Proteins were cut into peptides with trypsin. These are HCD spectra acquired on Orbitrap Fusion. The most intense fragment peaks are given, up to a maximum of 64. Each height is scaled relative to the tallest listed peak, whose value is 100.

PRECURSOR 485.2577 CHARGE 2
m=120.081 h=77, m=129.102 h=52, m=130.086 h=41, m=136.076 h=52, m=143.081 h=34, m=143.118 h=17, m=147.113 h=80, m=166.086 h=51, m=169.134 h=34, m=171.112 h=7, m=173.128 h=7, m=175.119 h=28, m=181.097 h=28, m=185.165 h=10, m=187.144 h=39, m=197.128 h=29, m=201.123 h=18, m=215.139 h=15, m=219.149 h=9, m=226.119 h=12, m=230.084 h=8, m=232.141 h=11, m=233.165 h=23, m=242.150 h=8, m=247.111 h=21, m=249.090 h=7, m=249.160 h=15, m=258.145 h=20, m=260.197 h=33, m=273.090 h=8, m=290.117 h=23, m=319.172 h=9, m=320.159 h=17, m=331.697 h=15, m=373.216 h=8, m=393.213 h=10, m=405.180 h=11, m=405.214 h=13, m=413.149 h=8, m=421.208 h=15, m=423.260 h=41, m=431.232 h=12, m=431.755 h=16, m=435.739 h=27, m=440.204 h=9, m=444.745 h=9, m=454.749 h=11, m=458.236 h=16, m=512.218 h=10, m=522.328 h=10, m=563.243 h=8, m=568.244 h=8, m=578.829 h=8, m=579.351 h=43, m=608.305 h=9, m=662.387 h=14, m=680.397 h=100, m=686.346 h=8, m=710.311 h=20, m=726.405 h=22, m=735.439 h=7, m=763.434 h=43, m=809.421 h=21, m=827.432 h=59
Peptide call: [Carbamyl]-VM[Oxidation]TGVYIK
Reliability: favoured
Fragment matches: 129.102 [y1-18], 130.086 [y1-17], 136.076 [imm(Y)], 143.081 [b1], 147.113 [y1], 226.119 [b2-64], 249.090 [int M[Oxidation]T], 258.145 [int TGV], 260.197 [y2], 290.117 [b2], 320.159 [int GVY], 331.697 [y6-18^2], 405.180 [int M[Oxidation]TGV], 405.214 [y7-18^2], 421.208 [int TGVY], 423.260 [y3], 522.328 [y4], 579.351 [y5], 662.387 [y6-18], 680.397 [y6], 710.311 [b6], 763.434 [y7-64], 809.421 [y7-18], 827.432 [y7]